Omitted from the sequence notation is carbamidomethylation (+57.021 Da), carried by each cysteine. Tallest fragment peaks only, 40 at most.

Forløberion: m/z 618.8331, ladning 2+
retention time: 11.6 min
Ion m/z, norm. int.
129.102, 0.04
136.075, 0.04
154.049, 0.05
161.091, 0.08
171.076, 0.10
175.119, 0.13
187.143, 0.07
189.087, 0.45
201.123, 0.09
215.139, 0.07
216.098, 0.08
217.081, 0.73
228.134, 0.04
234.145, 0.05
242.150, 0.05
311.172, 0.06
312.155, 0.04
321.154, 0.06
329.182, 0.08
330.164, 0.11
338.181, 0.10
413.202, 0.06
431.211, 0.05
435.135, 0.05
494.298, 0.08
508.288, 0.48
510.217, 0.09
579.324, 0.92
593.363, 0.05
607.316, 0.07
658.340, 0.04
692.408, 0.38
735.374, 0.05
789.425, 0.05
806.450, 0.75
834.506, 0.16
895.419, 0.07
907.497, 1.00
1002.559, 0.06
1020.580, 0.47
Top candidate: SELTNLAGLYR (prob. 0.99)
Mods: none | Chemical formula: C54H89N15O18 | Precursor error: +0.5 ppm | Backbone bonds with an ion: 8 of 10 | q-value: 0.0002 | Order not shown by the fragments: S1-E2, G8-L9
Fragment matches: 175.119 y1, 338.181 y2, 508.288 y4, 579.324 y5, 692.408 y6, 806.450 y7, 907.497 y8, 1020.580 y9, 217.081 b2, 330.164 b3, 431.211 b4, 658.340 b6, 321.154 y2-NH3, 789.425 y7-NH3, 312.155 b3-H2O, 413.202 b4-H2O, 189.087 a2, 187.143 int. LT-CO, 215.139 int. LT, 216.098 int. TN, 228.134 int. NL, 242.150 int. LAG, 311.172 int. LTN-H2O, 329.182 int. LTN, 136.075 immonium Y

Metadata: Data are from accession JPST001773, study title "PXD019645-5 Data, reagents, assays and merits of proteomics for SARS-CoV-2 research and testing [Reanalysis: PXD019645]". The sample was digested using trypsin. Instrument used: Orbitrap Fusion Lumos.